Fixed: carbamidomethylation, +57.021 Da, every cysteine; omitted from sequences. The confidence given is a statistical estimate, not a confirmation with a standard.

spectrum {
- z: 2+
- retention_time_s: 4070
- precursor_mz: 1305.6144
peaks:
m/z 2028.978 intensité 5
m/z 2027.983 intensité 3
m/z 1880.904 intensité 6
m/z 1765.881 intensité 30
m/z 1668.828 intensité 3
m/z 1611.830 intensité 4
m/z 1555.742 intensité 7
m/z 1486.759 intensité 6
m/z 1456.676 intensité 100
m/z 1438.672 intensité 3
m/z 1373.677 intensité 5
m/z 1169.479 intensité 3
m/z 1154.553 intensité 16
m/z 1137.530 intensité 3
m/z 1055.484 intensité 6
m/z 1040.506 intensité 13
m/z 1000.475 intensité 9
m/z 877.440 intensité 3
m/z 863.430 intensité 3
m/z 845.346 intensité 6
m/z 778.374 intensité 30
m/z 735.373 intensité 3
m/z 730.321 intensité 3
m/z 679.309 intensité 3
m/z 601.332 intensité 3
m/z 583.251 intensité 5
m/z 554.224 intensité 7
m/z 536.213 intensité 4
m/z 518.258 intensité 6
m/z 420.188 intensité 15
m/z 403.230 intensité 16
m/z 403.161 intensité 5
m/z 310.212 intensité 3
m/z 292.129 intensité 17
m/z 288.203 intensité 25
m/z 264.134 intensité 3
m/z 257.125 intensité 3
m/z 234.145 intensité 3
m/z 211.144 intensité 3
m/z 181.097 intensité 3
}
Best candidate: YQQYFDPLVPGFDYVPYN(+0.98)DIR, almost certain, 99%
Molecular formula: C125H168N26O36; Theoretical neutral mass: 2609.2115 Da; Precursor mass error: +1.1 ppm; Bonds covered: 14 of 20; Species: Synechocystis sp.; Order taken from the database: Y1-Q2, P10-D13, P16-Y17, I20-R21
Peak identities:
211.144: PL internal
257.125: QQ internal
264.134: a2
288.203: y2
292.129: b2
310.212: PLV internal
403.161: b3-NH3
403.230: y3
420.188: b3
518.258: y4
554.224: QYFD internal
583.251: b4
679.309: PGFDYV internal
730.321: b5
778.374: y6
845.346: b6
877.440: y7
1040.506: y8
1055.484: b8
1137.530: b9-NH3
1154.553: b9
1438.672: b12-NH3
1456.676: y12
1555.742: y13
1668.828: y14
1765.881: y15
1880.904: y16
2027.983: y17
2028.978: y17 M+1

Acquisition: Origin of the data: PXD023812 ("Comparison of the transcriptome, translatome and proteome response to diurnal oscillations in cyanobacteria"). The sample under study is from Synechocystis sp. PCC 6803 substr. GT-I. The study asks why oscillating transcription under day-night cycles does not translate into oscillating protein levels in cyanobacteria. Synechocystis sp. PCC 6803 was grown in a turbidostat photobioreactor under an artificial sinusoidal day-night light regime and sampled at five diurnal time points in duplicate. The runs are the shotgun proteomics layer of a transcriptome, translatome and proteome comparison. Sample conditions: strain: PCC 6803 substrain GT-I; material: cells; medium: BG-11; setting: turbidostat photobioreactor, artificial day-night light regime, 7% CO2. Cleaved with trypsin. Instrument and fragmentation method: Q Exactive HF, HCD.